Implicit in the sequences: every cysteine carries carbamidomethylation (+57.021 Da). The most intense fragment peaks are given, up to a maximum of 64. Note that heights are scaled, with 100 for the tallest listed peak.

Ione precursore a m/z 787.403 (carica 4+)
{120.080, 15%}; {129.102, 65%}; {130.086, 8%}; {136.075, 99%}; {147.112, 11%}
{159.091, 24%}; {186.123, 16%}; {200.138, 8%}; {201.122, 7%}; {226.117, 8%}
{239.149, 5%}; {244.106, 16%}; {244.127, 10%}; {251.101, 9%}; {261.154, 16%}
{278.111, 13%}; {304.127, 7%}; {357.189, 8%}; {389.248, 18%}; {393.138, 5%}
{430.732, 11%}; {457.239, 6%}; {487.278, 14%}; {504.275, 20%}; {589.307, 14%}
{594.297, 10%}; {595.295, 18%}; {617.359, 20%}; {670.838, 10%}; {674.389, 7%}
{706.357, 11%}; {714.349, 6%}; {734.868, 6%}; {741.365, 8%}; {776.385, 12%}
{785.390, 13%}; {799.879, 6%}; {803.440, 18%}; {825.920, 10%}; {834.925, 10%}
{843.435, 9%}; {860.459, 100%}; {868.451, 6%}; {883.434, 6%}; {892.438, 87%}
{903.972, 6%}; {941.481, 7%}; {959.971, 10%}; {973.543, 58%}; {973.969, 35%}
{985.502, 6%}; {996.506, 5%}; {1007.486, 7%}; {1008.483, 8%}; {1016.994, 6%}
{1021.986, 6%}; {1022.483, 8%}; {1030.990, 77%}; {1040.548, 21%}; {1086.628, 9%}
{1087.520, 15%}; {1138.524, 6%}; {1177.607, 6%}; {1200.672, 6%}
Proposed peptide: GKAEAHFSLVHYAGTVDYNIIGWLDKNK
Estimated confidence: secure, 99%
Close rivals: none found
Mods: none
From protein: Myosin-4 (Myh4, Q5SX39)
Position in protein: 574-601
Protein's organism: Mus musculus
Neutral mass: 3145.583 Da
Annotated peaks:
120.080,b3-H2O++
129.102,y1-H2O+
130.086,y1-NH3+
136.075,Imm-Y
147.112,y1+
159.091,Imm-W
186.123,b2+
200.138,KA internal
201.122,SL internal
239.149,b3-H2O+
244.106,GW internal
244.127,y2-NH3+
261.154,y2+
278.111,YN internal
357.189,IGW internal
389.248,y3+
393.138,DYN internal
430.732,y7++
457.239,b5+
487.278,y8++
504.275,y4+
589.307,b11++
594.297,b6+
595.295,b17+++
617.359,y5+
670.838,b12++
706.357,b13++
734.868,b14++
741.365,b7+
776.385,b15-H2O++
785.390,b15++
803.440,y6+
825.920,b16-H2O++
834.925,b16++
843.435,y7-NH3+
860.459,y7+
868.451,y15++
883.434,b17-H2O++
892.438,b17++
903.972,y16++
941.481,b9+
973.543,y8+
973.969,b18++
985.502,y17++
1021.986,b19-H2O++
1022.483,b19-NH3++
1030.990,b19++
1040.548,b10+
1086.628,y9+
1177.607,b11+
1200.672,y10+

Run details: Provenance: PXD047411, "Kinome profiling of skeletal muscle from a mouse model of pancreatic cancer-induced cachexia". Taxonomy: Mus musculus. Experimental condition: strain: C57BL/6J; material: quadriceps muscle; extract: multiplexed kinase inhibitor bead enrichment. Digestion was done with trypsin. Instrument: Q Exactive HF, HCD.